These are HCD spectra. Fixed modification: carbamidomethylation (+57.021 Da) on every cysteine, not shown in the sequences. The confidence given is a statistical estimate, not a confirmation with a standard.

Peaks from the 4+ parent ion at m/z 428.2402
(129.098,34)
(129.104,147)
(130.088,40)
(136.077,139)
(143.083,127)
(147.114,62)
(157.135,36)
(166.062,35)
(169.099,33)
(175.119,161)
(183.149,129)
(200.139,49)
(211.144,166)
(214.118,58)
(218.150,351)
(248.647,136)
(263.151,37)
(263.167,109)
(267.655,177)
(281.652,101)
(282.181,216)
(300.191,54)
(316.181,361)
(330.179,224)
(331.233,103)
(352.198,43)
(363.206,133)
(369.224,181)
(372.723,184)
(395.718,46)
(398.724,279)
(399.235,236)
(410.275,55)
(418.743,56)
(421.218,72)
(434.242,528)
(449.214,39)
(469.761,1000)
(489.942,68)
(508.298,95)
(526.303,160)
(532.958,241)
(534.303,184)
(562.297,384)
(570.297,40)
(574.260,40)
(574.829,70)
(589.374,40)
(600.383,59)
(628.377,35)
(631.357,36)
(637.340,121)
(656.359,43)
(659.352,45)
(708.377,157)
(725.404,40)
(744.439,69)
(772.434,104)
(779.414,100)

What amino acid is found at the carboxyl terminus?
The residue is arginine (R).

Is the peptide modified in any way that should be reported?
The answer is no.

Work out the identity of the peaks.
y_1+ +R (175.12), y_3+ +PP (369.22), y_4++ +R (263.17), y_6+ +AE (725.40), y_6++ (363.21), y_7++ +A (398.72), y_8++ +A (434.24), y_9++ +A (469.76), y_10++ +L (526.30), y_11++ +P (574.83), y_12++ +Y (656.36), y_13+++ +R (489.94), y_14+++ +E (532.96), b_3+ +LER (399.24), b_4+ +Y (562.30), b_4++ (281.65), b_5+ +P (659.35), b_5++ (330.18), b_6+ +L (772.43), y_3-NH3+ (352.20), y_4-NH3+ (508.30), y_5-NH3+ (637.34), y_6-NH3+ (708.38), y_7-NH3+ (779.41), a_4+ (534.30), a_5+ (631.36), a_6+ (744.44), internal AA (143.08), internal PL-CO (183.15), internal PL (211.14), internal AAA (214.12), internal PLA (282.18), internal ERY (449.21), Imm-Y (136.08)

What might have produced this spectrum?
LERYPLAAAAERPPR
Probability correct: 99%